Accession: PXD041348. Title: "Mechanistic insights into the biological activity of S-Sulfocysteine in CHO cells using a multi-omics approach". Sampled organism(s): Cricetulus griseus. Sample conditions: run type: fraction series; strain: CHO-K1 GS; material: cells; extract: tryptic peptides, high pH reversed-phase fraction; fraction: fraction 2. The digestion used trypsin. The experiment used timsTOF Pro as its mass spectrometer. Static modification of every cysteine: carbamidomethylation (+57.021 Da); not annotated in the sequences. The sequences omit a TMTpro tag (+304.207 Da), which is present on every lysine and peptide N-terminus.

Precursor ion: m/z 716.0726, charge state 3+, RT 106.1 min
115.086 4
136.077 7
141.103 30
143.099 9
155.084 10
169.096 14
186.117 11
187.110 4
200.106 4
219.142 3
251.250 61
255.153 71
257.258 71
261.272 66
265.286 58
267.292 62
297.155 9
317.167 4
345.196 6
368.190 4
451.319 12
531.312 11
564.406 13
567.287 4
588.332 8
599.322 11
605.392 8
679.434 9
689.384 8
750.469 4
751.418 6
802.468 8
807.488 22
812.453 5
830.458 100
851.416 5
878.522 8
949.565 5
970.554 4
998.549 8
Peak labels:
451.32 y1 +K
564.41 y2 +L
679.43 y3 +D
750.47 y4 +A
807.49 y5 +G
878.52 y6 +A
949.57 y7 +A
531.31 b2 +PE
588.33 b3 +G
830.46 b5 +EL
998.55 b7 +PA
812.45 b5-18
802.47 a5
970.55 a7
297.16 PAQ internal
Interpretation: PEGELPAQAAAGADLK
Confidence: 0.99
Mods: only the fixed ones; Formula: C82[13C]14H158N20[15N]4O30; Monoisotopic mass: 2145.1927 Da; Precursor error: +1.5 ppm; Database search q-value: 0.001; Order not shown by the fragments: P1-E2, E4-L5, P6-A7, Q8-A9